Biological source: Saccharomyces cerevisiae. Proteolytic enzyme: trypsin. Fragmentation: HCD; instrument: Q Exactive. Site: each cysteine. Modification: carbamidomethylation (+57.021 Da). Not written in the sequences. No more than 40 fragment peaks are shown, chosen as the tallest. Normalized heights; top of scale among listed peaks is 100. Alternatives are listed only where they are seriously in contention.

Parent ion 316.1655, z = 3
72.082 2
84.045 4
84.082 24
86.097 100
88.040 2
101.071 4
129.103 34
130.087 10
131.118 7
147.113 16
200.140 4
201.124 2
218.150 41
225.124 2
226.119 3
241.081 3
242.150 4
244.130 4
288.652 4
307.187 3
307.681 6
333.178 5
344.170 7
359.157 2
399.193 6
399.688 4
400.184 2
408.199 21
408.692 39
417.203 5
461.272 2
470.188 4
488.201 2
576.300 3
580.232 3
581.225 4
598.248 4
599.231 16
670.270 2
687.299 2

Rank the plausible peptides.
* LQEDKDAK: confident, 99%

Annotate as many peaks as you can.
84.045 immonium E-H2O | 84.082 immonium K-NH3 | 86.097 immonium L/I | 88.040 immonium D | 101.071 immonium Q | 129.103 y1-H2O | 130.087 y1-NH3 | 147.113 y1 | 200.140 y2-H2O | 201.124 y2-NH3 | 218.150 y2 | 225.124 b2-NH3 | 242.150 b2 | 244.130 internal-DK | 288.652 y5^2 | 333.178 y3 | 344.170 y6-H2O^2 | 359.157 internal-DKD | 408.199 y7-H2O^2 | 408.692 y7-NH3^2 | 417.203 y7^2 | 461.272 y4 | 488.201 internal-EDKD | 576.300 y5

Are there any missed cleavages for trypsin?
The count is 1, after K5.

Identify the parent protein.
RNA polymerase-associated protein RTF1 (RTF1, P53064), residues 518 to 525.